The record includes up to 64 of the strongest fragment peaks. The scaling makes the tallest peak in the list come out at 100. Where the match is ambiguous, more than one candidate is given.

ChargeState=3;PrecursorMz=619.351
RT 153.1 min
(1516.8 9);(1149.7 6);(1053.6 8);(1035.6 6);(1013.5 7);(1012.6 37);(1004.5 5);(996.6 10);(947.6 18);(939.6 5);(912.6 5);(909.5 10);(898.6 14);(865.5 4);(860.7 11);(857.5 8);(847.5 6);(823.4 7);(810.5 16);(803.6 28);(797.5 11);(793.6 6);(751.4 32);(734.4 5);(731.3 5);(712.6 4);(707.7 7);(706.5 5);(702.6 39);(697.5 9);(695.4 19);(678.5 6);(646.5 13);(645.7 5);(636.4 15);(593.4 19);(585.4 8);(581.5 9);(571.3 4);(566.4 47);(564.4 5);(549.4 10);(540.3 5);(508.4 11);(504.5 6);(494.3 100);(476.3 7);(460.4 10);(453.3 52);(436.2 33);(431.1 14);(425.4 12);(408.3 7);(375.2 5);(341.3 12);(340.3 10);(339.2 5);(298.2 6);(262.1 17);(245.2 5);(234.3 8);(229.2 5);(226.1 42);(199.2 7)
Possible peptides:
  GGPQLLEDVSGPLVPLHK 99%
Share of listed intensity explained: 56%
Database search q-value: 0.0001
Protein: Gim5A protein, putative (CGC20_14885, A0A3Q8IVG4)
Measured neutral mass: 1855.031 Da
Peak assignments:
* 199.2 = y3++
* 340.3 = b4
* 431.1 = y12+++ or y8++
* 436.2 = b5-NH3
* 453.3 = b5
* 476.3 = y4-H2O
* 494.3 = y4
* 549.4 = b6-NH3 or y15+++
* 566.4 = b6
* 581.5 = y11++
* 593.4 = y5
* 678.5 = b7-NH3
* 695.4 = b7
* 702.6 = y13++
* 706.5 = y6
* 803.6 = y7
* 810.5 = b8
* 860.7 = y8
* 909.5 = b9
* 947.6 = y9
* 996.6 = b10
* 1035.6 = b11-H2O
* 1053.6 = b11
* 1516.8 = y14

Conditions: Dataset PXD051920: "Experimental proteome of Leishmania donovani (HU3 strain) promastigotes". This sample is of Leishmania donovani origin. Sample conditions: strain: HU3; material: promastigote cells; time: mid-logarithmic growth phase; medium: RPMI with 10% fetal bovine serum and hemin. The sample was digested using trypsin. Instrument | LTQ Orbitrap Velos. Expect fragment mass errors of up to 0.5 m/z.